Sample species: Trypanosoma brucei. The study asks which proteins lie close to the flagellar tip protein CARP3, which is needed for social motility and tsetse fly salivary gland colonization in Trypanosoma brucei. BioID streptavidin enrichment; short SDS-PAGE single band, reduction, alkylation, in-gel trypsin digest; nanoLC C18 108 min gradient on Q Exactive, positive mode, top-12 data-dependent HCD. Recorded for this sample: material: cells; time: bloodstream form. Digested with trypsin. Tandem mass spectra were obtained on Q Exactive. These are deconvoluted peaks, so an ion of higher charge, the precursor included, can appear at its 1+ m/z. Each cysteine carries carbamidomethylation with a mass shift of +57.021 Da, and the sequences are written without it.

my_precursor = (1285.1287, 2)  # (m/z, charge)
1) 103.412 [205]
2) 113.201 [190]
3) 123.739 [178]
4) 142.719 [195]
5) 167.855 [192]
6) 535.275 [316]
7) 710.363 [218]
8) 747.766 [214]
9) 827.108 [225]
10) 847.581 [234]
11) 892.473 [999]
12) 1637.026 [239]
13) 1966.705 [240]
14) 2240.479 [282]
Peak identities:
  535.275 y5
  892.473 y8
Match: AVDTQMAQEFADSLGIPFLETSAK
Estimated probability: 60%
Measured neutral mass: 2568.243 Da